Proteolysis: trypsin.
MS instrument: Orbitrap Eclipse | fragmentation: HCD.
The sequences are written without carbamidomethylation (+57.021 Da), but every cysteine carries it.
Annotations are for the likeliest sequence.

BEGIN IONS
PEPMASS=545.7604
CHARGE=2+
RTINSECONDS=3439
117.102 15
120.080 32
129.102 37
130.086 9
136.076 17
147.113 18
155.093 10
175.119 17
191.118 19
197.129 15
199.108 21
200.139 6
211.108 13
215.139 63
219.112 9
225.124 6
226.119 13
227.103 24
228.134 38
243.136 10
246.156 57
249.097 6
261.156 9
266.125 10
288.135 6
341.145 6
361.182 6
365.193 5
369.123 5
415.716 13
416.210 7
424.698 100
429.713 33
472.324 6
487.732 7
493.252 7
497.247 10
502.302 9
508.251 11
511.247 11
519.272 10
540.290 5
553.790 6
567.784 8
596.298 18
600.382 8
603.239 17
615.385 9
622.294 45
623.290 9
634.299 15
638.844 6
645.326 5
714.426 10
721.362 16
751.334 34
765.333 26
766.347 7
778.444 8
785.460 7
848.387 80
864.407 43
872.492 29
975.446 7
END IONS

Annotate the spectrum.
175.12 (y1), 246.16 (y2), 361.18 (y3), 508.25 (y4), 622.29 (y5), 751.33 (y6), 848.39 (y7), 424.70 (y7++), 243.14 (b2), 225.12 (b2-H2O), 215.14 (a2), 199.11 (internal-PE-CO), 227.10 (internal-PE), 341.15 (internal-PEN), 603.24 (internal-PENFD), 120.08 (F immonium)

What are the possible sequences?
ELPENFDAR (prob. 99%)

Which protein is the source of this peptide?
Cathepsin B (Ctsb, G3H0L9), residues 79 to 87.

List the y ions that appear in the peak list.
y1, y2, y3, y4, y5, y6 and y7.